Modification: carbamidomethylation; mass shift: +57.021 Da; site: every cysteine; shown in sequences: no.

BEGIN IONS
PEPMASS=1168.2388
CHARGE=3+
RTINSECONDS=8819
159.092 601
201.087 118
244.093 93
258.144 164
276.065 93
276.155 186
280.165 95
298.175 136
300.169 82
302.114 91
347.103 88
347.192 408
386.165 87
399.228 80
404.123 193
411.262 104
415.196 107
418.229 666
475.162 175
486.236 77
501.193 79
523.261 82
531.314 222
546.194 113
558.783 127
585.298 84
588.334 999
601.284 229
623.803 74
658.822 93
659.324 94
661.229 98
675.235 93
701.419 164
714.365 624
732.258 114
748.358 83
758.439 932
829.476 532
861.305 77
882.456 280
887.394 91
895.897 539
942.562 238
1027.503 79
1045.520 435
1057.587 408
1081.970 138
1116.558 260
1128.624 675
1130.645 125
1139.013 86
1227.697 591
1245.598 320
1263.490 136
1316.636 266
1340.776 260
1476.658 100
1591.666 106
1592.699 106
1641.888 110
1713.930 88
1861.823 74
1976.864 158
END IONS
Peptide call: IPSISTDPAYAEACDQAADWLVADLAGIGIAAEK (good, 95%)
Theoretical neutral mass: 3501.6974 Da
Mass error: -0.8 ppm
Matched intensity: 81%
Bonds covered: 24 of 33
Protein: Peptidase, M20/M25/M40 family (SPO2597, Q5LQ96)
Residues: 27-60
Observed mass: 3501.695 Da
Residues the ladder does not order: I1-S3, S5-D7, P8-A9, D15-A18, E33-K34
Peak annotations:
  276.155 y2
  347.192 y3
  418.229 y4
  531.314 y5
  588.334 y6
  701.419 y7
  758.439 y8
  829.476 y9
  942.562 y10
  1057.587 y11
  1128.624 y12
  1227.697 y13
  1340.776 y14
  1641.888 y16
  298.175 b3
  411.262 b4
  714.365 b7
  882.456 b9
  1045.520 b10
  1116.558 b11
  1245.598 b12
  1316.636 b13
  1476.658 b14
  1861.823 b18
  1976.864 b19
  258.144 y2-H2O
  280.165 b3-H2O
  1027.503 b10-H2O
  201.087 int(AE)
  244.093 int(DQ)
  276.065 int(CD)
  300.169 int(WL)
  302.114 int(DW)
  347.103 int(ACD)
  386.165 int(DQAA)
  404.123 int(CDQ)
  415.196 int(DWL)
  475.162 int(ACDQ)
  486.236 int(ADWL)
  601.284 int(PSISTD)
  159.092 W immonium

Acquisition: The study covers Alteromonas macleodii and Ruegeria pomeroyi DSS-3. The sample: strain: DSS-3; material: cells; medium: acetate. Digestion was done with trypsin. The instrument in this experiment was Orbitrap Fusion.